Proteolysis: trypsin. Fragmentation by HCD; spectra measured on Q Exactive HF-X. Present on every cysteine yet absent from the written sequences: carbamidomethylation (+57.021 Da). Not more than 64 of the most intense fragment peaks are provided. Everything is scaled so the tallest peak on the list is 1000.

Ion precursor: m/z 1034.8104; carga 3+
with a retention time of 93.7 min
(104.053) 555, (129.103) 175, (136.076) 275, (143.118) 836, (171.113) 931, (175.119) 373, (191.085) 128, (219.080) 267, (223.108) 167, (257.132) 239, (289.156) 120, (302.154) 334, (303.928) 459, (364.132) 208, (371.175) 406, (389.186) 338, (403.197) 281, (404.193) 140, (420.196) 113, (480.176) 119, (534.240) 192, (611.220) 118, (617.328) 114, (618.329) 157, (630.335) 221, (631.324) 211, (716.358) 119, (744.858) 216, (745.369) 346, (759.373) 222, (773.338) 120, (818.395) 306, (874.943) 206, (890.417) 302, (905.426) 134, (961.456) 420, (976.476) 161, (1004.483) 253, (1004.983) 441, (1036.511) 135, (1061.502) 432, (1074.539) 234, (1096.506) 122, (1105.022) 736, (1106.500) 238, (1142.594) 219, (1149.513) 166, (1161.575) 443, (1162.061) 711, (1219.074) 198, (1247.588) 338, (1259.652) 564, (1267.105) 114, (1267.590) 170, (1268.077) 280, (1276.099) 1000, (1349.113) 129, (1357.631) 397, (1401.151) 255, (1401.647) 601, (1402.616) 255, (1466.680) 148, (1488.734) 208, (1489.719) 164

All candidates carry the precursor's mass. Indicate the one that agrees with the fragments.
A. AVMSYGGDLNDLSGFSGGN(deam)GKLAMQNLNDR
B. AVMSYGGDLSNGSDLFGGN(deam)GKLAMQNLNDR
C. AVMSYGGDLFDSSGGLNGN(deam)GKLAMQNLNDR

B
Matched b and y ions: 23 for A, 27 for B and 21 for C.

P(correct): 0.98
Ion assignments: M immonium (104.053), Y immonium (136.076), a2+ (143.118), b2+ (171.113), y1+ (175.119), int. MS-CO (191.085), int. MS (219.080), b3+ (302.154), b4-H2O+ (371.175), b4+ (389.186), y3+ (404.193), b5-H2O+ (534.240), y11++ (630.335), y5+ (631.324), y13++ (716.358), y14++ (744.858), y6+ (759.373), y15++ (818.395), y16++ (874.943), y7+ (890.417), y8+ (961.456), y19++ (1004.483), y19++ isotope (1004.983), y20++ (1061.502), y9+ (1074.539), y21-NH3++ (1096.506), y21++ (1105.022), y22++ (1161.575), y23++ (1219.074), y24++ (1247.588), y11+ (1259.652), y25-H2O++ (1267.105), y25-NH3++ (1267.590), y25++ (1276.099), y26-NH3++ (1349.113), y26++ (1357.631), y27++ (1401.151), y27++ isotope (1401.647), y28++ (1466.680), y14+ (1488.734)